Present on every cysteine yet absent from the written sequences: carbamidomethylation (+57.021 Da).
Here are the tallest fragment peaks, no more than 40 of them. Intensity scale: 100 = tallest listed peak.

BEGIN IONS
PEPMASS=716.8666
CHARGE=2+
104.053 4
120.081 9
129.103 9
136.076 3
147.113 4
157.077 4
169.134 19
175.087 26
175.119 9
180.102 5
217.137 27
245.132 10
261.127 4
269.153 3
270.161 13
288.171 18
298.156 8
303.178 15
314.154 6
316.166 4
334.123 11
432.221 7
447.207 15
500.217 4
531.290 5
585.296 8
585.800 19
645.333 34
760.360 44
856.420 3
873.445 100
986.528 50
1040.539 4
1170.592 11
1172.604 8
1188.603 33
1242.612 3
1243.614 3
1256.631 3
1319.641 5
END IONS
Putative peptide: IMW(+15.99)ILDNVEGAR
Confidence: highly likely
Modifications: oxidation on W3 | Formula: C63H101N17O19S | Calculated monoisotopic mass: 1431.7180 Da | Measured neutral mass: 1431.719 Da
Explained peaks: 873.445 is y8, 986.528 is y9, 760.360 is y7, 645.333 is y6, 1188.603 is y10, 217.137 is a2, 585.800 is y10-18^2, 288.171 is W(+15.99)I-28 internal, 447.207 is b3, 303.178 is y3, 334.123 is MW(+15.99) internal, 245.132 is b2, 175.119 is y1, 432.221 is y4, 1319.641 is y11, 531.290 is y5, 316.166 is W(+15.99)I internal, 104.053 is imm. M, 856.420 is y8-17

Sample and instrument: Sample from Borreliella burgdorferi.